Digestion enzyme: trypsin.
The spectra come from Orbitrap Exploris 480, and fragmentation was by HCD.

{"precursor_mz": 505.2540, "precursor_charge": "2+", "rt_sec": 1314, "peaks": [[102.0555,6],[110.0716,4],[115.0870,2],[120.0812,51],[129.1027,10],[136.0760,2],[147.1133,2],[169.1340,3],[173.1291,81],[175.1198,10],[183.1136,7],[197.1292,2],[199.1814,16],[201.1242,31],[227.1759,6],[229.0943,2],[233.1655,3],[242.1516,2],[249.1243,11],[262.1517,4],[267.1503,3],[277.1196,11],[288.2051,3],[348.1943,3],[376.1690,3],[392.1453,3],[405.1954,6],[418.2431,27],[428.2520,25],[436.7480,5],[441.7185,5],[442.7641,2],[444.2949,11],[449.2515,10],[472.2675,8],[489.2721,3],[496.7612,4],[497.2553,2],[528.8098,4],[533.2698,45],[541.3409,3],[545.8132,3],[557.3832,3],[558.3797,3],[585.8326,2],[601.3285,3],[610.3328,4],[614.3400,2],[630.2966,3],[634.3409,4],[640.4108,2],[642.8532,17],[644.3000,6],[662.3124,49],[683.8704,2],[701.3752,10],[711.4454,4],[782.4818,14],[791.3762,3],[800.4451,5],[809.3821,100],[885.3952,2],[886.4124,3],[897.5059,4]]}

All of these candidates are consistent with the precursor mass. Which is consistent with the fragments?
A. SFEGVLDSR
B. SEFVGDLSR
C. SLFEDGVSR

Which one? C, SLFEDGVSR.

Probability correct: 99%
Fragment matches: 175.12 is y1 | 262.15 is y2 | 418.24 is y4 | 533.27 is y5 | 662.31 is y6 | 809.38 is y7 | 405.20 is y7^2 | 201.12 is b2 | 348.19 is b3 | 644.30 is y6-H2O | 791.38 is y7-H2O | 183.11 is b2-H2O | 173.13 is a2 | 249.12 is internal FE-CO | 277.12 is internal FE | 392.15 is internal FED | 102.06 is Imm-E | 120.08 is Imm-F